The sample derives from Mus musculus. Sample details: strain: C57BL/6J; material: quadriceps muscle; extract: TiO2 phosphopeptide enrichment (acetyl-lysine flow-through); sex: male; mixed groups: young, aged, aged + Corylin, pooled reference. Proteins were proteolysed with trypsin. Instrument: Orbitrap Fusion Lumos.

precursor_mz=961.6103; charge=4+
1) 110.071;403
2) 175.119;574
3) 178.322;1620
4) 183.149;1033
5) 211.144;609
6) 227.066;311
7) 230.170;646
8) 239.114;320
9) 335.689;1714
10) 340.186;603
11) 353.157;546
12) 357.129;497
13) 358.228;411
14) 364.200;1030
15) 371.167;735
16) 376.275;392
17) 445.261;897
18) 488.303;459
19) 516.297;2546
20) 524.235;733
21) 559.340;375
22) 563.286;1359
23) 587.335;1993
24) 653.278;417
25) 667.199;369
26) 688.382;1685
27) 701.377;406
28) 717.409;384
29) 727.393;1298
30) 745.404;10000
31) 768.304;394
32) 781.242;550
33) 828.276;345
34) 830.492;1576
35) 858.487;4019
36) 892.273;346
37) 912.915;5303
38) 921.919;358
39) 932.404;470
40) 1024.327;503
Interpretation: (tmt)-GASAATGIPLES(ph)DEDS(ph)NDNDNDLENENC(mmts)M(ox)HTN, 90%
Modifications: a TMT 6/10/11-plex tag on the N-terminus, phosphorylation on S12, phosphorylation on S16, methylthio (MMTS) blocking on C28 and oxidation on M29
Chemical formula: C140[13C]4H226N41[15N]O71P2S3
Monoisotopic mass: 3842.4107 Da
Precursor mass error: +0.4 ppm
Matched intensity: 67%
Bonds covered: 11 of 31
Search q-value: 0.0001
Protein match: Ubiquitin carboxyl-terminal hydrolase 15 (Usp15, Q8R5H1)
Species: Mus musculus
Neutral mass: 3842.412 Da
Residues whose order the peaks leave open: G1-A2, P9-E24, N25-E26, C28-M29, H30-N32
Matched peaks: y3 (371.167), y5 (667.199), y6 (781.242), y8 (1024.327), b2 (358.228), b3 (445.261), b4 (516.297), b5 (587.335), b6 (688.382), b7 (745.404), b8 (858.487), y3-H2O (353.157), y7-H2O (892.273), b7-H2O (727.393), a4 (488.303), a5 (559.340), a7 (717.409), a8 (830.492), IP-CO internal (183.149), IP internal (211.144), HT internal (239.114), PLE internal (340.186), H immonium (110.071), whole tag (230.170)